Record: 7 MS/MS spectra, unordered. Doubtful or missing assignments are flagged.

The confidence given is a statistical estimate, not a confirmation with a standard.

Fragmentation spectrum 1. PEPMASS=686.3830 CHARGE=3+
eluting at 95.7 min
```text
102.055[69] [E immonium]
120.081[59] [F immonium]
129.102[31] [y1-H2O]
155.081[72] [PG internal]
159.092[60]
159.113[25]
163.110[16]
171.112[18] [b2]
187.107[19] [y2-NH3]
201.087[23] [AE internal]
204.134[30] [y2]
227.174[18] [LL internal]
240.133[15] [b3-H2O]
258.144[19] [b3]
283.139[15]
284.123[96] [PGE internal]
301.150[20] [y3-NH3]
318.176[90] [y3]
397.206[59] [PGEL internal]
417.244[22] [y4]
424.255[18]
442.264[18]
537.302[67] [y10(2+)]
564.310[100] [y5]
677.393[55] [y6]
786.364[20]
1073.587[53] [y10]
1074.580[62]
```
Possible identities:
1. LGSLLAGTAEAPGELIFVNGK | 0.90
Chemical formula: C93H153N23O29; Calculated monoisotopic mass: 2056.1205 Da

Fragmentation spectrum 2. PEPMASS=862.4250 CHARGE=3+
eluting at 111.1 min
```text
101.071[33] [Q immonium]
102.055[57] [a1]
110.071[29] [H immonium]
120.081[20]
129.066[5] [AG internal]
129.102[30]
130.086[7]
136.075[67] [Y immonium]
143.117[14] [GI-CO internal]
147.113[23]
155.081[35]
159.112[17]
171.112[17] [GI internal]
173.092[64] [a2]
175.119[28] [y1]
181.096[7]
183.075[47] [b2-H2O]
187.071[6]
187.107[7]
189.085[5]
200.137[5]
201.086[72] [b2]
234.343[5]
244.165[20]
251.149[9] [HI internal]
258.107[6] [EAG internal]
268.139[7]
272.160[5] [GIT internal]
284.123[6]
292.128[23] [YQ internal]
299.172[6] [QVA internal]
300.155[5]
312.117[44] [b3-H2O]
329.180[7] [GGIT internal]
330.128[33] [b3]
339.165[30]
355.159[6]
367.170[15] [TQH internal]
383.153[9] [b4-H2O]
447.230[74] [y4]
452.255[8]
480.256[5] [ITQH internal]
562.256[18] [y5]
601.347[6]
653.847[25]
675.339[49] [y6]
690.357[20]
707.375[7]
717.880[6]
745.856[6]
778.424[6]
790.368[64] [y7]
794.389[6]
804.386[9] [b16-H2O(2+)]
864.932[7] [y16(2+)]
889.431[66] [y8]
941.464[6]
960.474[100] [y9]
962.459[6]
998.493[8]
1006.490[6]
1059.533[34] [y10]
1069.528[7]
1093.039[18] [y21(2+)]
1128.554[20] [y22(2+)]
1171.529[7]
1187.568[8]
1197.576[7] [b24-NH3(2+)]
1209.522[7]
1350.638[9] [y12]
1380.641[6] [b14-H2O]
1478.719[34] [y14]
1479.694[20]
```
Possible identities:
1. EAEAGGITQHIGAYQVAVDLDGSQR | 0.99
Chemical formula: C109H173N33O40; Calculated monoisotopic mass: 2584.2518 Da

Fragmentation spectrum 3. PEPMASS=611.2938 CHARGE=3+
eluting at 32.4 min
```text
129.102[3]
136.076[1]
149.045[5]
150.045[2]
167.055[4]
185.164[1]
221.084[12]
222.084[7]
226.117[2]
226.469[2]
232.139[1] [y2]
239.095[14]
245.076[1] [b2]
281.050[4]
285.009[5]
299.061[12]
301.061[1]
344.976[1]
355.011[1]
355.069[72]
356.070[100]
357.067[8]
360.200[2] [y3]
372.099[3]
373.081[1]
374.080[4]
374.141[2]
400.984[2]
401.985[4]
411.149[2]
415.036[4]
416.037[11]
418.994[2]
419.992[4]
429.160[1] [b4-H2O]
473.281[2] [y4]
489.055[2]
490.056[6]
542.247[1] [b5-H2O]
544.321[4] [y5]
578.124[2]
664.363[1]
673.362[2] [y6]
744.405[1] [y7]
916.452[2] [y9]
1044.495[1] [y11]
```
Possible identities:
1. DETTIVEGAGDAEAIQGR | 0.90
Chemical formula: C74H122N22O32; Calculated monoisotopic mass: 1830.8595 Da

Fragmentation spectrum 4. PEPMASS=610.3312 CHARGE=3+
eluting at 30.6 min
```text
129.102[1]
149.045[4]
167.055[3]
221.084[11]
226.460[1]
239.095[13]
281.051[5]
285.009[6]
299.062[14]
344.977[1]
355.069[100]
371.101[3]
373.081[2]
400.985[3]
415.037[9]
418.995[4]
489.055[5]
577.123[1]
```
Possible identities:
1. LNPNGGAIALGHPLGGSGAR | 0.60
2. anything else | 0.40

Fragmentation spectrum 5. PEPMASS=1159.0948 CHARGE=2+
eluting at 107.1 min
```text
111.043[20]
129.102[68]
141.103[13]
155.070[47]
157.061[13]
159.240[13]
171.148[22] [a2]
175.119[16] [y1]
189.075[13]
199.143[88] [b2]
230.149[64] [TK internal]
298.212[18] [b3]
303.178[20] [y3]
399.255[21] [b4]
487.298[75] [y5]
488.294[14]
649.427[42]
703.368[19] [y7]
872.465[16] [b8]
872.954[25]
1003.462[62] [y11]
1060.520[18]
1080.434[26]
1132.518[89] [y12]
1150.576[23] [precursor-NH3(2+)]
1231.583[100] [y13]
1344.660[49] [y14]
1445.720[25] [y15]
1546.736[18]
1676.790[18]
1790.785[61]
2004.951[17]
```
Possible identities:
1. VVVTKDETTIVEGAGDTDAIAGR | 0.99
Chemical formula: C97H165N27O38; Calculated monoisotopic mass: 2316.1809 Da

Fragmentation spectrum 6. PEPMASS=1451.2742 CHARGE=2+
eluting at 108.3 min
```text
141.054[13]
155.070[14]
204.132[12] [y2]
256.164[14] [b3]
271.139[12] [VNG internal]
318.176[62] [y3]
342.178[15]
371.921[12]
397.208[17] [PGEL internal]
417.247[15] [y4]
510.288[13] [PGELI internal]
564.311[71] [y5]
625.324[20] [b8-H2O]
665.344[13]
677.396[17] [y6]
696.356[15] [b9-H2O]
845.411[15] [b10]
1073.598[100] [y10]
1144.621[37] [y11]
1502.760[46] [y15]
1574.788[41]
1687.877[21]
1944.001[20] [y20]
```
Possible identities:
1. ALAAGASTAMLGSLLAGTAEAPGELIFVNGK | 0.90
Chemical formula: C128H213N33O41S; Calculated monoisotopic mass: 2900.5317 Da

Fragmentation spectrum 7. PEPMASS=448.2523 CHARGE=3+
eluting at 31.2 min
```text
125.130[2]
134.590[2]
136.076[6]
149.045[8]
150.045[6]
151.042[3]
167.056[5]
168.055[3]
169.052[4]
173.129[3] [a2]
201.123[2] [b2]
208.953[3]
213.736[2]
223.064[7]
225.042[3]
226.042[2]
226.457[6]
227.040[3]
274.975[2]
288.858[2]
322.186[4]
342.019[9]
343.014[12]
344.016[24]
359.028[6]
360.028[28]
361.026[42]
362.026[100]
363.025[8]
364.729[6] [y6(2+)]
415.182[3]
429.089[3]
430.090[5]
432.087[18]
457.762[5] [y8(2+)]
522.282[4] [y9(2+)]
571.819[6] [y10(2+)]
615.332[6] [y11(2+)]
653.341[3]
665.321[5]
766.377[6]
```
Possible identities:
1. LSVEADINGLRR | 0.90
Chemical formula: C56H99N19O19; Calculated monoisotopic mass: 1341.7365 Da

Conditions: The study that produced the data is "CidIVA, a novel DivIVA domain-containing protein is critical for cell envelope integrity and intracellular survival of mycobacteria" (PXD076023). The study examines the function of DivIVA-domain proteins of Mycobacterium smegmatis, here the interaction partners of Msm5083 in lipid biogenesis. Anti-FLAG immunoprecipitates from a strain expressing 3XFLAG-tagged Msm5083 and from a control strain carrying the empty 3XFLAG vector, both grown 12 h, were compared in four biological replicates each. Enzyme used for proteolysis: trypsin. Fragmentation: HCD; instrument: orbitrap.